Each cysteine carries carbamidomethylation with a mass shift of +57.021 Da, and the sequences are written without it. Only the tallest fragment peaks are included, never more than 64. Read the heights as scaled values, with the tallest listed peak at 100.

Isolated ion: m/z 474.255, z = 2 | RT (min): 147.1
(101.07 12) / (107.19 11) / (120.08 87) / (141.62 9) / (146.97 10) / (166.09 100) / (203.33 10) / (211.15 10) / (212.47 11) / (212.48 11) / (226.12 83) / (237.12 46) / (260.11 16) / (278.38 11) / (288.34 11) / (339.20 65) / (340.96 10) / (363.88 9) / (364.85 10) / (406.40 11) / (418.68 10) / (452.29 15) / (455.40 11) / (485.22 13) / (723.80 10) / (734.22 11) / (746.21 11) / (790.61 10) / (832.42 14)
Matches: {"CVPQIIAF": "98%"}
Modifications: only the fixed ones; Molecular formula: C44H70N10O11S; Calculated monoisotopic mass: 946.4946 Da; Matched intensity: 68%; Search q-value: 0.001; Specificity: one end was not made by the enzyme; Stretches of unproven order: C1-V2, P3-Q4
Peak identities:
(101.07 12) [imm(Q)] / (107.19 11) [none] / (120.08 87) [imm(F)] / (141.62 9) [none] / (146.97 10) [none] / (166.09 100) [y1+] / (203.33 10) [none] / (211.15 10) [none] / (212.47 11) [none] / (212.48 11) [none] / (226.12 83) [internal PQ] / (237.12 46) [y2+] / (260.11 16) [b2+] / (278.38 11) [none] / (288.34 11) [none] / (339.20 65) [internal PQI] / (340.96 10) [none] / (363.88 9) [none] / (364.85 10) [none] / (406.40 11) [none] / (418.68 10) [none] / (452.29 15) [internal PQII] / (455.40 11) [none] / (485.22 13) [b4+] / (723.80 10) [none] / (734.22 11) [none] / (746.21 11) [none] / (790.61 10) [none] / (832.42 14) [none]

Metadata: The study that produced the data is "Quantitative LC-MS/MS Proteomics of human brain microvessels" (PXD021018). This one is from Homo sapiens. Experimental condition: material: brain microvessels; extract: tryptic peptides (FASP). The digest was prepared with trypsin. Precursors were fragmented using HCD; instrument: Q Exactive HF.